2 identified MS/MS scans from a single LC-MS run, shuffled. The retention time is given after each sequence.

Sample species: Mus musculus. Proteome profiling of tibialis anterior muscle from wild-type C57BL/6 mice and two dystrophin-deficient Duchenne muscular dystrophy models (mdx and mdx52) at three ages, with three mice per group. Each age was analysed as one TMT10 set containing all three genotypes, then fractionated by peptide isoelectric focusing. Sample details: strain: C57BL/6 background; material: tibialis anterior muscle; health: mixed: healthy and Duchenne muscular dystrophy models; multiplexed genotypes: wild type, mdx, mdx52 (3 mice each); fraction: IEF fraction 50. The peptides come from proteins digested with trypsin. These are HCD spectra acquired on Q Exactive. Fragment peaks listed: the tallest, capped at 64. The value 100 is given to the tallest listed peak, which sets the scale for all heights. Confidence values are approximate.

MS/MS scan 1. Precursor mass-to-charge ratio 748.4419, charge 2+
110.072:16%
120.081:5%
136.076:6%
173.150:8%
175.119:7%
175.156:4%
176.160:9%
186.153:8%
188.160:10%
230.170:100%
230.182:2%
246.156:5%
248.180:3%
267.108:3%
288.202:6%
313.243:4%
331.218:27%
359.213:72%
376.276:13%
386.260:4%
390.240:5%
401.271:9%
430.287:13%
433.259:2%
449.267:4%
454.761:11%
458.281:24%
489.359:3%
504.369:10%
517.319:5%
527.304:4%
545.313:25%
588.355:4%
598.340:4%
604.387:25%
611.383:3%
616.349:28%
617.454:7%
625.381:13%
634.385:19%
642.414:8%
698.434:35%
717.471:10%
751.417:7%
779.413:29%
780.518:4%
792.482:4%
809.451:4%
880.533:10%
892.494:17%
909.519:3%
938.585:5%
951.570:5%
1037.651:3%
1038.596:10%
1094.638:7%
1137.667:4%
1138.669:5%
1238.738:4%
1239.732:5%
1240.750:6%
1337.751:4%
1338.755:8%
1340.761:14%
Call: [+229.1629]-EVSAYIK[+100.0160]K[+229.1629], 0.90
What each peak is: 230.170 is cleaved tag; 359.213 is b1; 779.413 is b5; 616.349 is b4; 331.218 is a1; 604.387 is y2; 545.313 is b3; 458.281 is b2; 892.494 is b6; 376.276 is y1; 430.287 is a2; 880.533 is y4; 1038.596 is y6; 717.471 is y3; 751.417 is a5; 136.076 is imm Y; 951.570 is y5; 517.319 is a3; 1138.669 is y7 iso1; 527.304 is b3-H2O; 588.355 is a4; 598.340 is b4-H2O; 1137.667 is y7
tR = 41.4 min

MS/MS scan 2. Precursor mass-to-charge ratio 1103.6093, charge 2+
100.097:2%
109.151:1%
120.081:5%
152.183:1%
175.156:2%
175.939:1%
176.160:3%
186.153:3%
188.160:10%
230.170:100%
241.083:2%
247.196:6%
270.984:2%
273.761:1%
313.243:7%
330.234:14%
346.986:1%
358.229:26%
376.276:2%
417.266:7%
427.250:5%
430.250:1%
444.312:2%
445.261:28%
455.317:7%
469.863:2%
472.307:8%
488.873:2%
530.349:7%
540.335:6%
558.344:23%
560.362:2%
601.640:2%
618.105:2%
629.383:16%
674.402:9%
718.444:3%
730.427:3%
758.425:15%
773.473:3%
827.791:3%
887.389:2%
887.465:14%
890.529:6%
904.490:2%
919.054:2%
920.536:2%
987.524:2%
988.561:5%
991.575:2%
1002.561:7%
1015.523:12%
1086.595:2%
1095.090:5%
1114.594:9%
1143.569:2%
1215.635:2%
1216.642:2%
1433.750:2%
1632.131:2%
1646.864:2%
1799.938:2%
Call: [+229.1629]-QSLAEEQVTAFVNK[+229.1629]PS, 0.99
What each peak is: 230.170 is cleaved tag; 445.261 is b2; 358.229 is b1; 558.344 is b3; 629.383 is b4; 758.425 is b5; 887.465 is b6; 330.234 is a1; 1015.523 is b7; 674.402 is y4; 1114.594 is b8; 472.307 is int NK[+229.1629]; 417.266 is a2; 530.349 is a3; 455.317 is int K[+229.1629]P; 1002.561 is b14++; 540.335 is b3-H2O; 120.081 is imm F; 427.250 is b2-H2O; 1095.090 is p-NH3++; 718.444 is int FVNK[+229.1629]; 730.427 is a5; 773.473 is y5; 991.575 is y7; 920.536 is y6; 1646.864 is b13; 987.524 is a7; 1216.642 is b9 iso1; 1433.750 is b11; 444.312 is int NK[+229.1629]-CO; 1215.635 is b9; 1086.595 is a8; 560.362 is y3
tR = 50.3 min